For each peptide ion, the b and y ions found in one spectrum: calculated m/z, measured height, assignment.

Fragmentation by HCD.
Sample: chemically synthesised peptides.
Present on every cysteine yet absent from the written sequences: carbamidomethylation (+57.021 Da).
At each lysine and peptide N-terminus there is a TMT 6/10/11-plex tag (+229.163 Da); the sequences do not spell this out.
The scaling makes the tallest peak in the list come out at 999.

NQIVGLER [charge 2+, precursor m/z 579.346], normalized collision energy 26
175.119 [999] <y1>
304.162 [20] <y2>
344.213 [150] <b1>
417.246 [10] <y3>
472.272 [160] <b2>
474.267 [120] <y4>
573.336 [170] <y5>
585.356 [220] <b3>
684.424 [330] <b4>
686.420 [90] <y6>
741.446 [220] <b5>
814.478 [120] <y7>
854.530 [240] <b6>
983.572 [649] <b7>

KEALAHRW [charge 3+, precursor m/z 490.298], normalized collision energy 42
205.097 [83] <y1>
294.218 [153] <b1^2+>
358.739 [666] <b2^2+>
361.198 [139] <y2>
394.258 [777] <b3^2+>
450.800 [999] <b4^2+>
486.318 [943] <b5^2+>
498.257 [97] <y3>
554.848 [389] <b6^2+>
569.294 [194] <y4>
682.378 [111] <y5>
716.471 [222] <b2>
753.415 [305] <y6>
787.508 [278] <b3>
882.458 [194] <y7>
900.592 [264] <b4>
971.629 [402] <b5>

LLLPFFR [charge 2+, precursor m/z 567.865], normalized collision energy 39
175.119 [559] <y1>
322.187 [50] <y2>
343.254 [360] <b1>
456.338 [500] <b2>
469.256 [10] <y3>
566.309 [300] <y4>
569.422 [999] <b3>
666.475 [40] <b4>
679.393 [140] <y5>
792.477 [280] <y6>
813.544 [250] <b5>
960.612 [60] <b6>

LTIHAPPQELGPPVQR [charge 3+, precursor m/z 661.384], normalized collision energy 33
175.119 [40] <y1>
298.679 [30] <y5^2+>
303.178 [10] <y2>
343.254 [30] <b1>
347.726 [280] <b4^2+>
383.245 [170] <b5^2+>
431.771 [70] <b6^2+>
444.302 [90] <b2>
499.299 [20] <y4>
544.327 [40] <b8^2+>
557.386 [270] <b3>
560.809 [120] <y10^2+>
596.352 [110] <y5>
608.848 [80] <b9^2+>
609.336 [999] <y11^2+>
644.854 [20] <y12^2+>
653.373 [210] <y6>
665.390 [20] <b10^2+>
693.901 [20] <b11^2+>
694.445 [320] <b4>
765.482 [310] <b5>
895.500 [70] <y8>
1023.558 [20] <y9>
1120.611 [120] <y10>
1217.664 [40] <y11>

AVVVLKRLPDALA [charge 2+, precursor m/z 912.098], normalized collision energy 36
301.207 [190] <b1>
400.276 [220] <b2>
499.344 [180] <b3>
556.853 [30] <y8^2+>
598.413 [90] <b4>
612.931 [180] <b7^2+>
669.474 [90] <b8^2+>
711.497 [40] <b5>
755.441 [50] <y7>
761.998 [40] <y12^2+>
775.513 [999] <b10^2+>
811.032 [180] <b11^2+>
867.574 [180] <b12^2+>
1112.699 [40] <y8>
1225.783 [50] <y9>
1324.851 [90] <y10>
1423.920 [110] <y11>
1522.988 [70] <y12>

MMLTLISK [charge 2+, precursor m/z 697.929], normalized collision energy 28
361.211 [809] <b1>
376.276 [450] <y1>
463.308 [999] <y2>
492.251 [539] <b2>
576.392 [639] <y3>
605.335 [629] <b3>
706.383 [330] <b4>
790.524 [529] <y5>
819.467 [340] <b5>
903.608 [230] <y6>
932.551 [280] <b6>
1019.583 [70] <b7>
1034.648 [220] <y7>

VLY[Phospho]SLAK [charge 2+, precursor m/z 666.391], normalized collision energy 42
329.239 [999] <b1>
376.276 [619] <y1>
442.323 [430] <b2>
447.313 [410] <y2>
560.397 [130] <y3>
647.429 [220] <y4>
685.352 [150] <b3>
772.384 [140] <b4>
885.468 [100] <b5>
890.459 [80] <y5>
956.506 [80] <b6>
1003.543 [120] <y6>

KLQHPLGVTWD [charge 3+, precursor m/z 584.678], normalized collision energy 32
134.045 [40] <y1>
320.124 [200] <y2>
350.760 [10] <b2^2+>
414.789 [130] <b3^2+>
421.172 [40] <y3>
483.318 [999] <b4^2+>
531.845 [90] <b5^2+>
587.428 [20] <b1>
588.387 [240] <b6^2+>
616.898 [569] <b7^2+>
666.432 [420] <b8^2+>
700.512 [10] <b2>
716.956 [190] <b9^2+>
787.398 [10] <y7>
828.571 [50] <b3>
965.630 [90] <b4>

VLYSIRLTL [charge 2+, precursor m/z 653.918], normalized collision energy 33
132.102 [40] <y1>
233.150 [320] <y2>
329.239 [999] <b1>
346.234 [40] <y3>
442.323 [460] <b2>
481.305 [999] <b6^2+>
502.335 [90] <y4>
537.847 [190] <b7^2+>
588.371 [450] <b8^2+>
605.386 [310] <b3>
615.419 [80] <y5>
692.418 [450] <b4>
702.451 [200] <y6>
805.502 [170] <b5>
865.514 [410] <y7>
978.598 [819] <y8>